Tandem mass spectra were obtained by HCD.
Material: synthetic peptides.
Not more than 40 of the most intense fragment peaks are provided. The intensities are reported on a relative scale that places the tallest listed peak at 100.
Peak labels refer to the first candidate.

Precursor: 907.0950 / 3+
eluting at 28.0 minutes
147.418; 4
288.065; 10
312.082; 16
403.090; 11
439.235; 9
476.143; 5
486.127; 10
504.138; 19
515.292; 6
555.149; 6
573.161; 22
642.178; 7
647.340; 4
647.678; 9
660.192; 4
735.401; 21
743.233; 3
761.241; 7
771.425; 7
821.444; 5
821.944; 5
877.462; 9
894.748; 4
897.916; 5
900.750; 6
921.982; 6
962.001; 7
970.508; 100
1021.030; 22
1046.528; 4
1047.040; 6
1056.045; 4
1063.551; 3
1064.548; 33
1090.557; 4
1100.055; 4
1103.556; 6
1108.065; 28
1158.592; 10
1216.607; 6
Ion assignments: 515.292 y5 | 877.462 y9 | 439.235 y9(2+) | 1103.556 y11 +PE | 735.401 y14(2+) +PRI | 821.444 y16(2+) +TA | 921.982 y18(2+) +SN | 970.508 y19(2+) +P | 1021.030 y20(2+) +T | 1064.548 y21(2+) +S | 1108.065 y22(2+) +S | 1158.592 y23(2+) +T | 962.001 y19-17(2+) | 821.944 y16(2+) iso1
Ranking:
1. AGC[Carbamidomethyl]DTSSTPSNTAPRIPEPGAHPTAAR [0.90]
Chemical formula: C111H179N37O41S
Precursor error: -5.4 ppm
Bonds covered: 11 of 26
Precursor neutral mass: 2718.263 Da
Order not shown by the fragments: A1-D4, S10-N11, T12-A13, P14-I16, P17-E18, P19-H22, P23-R27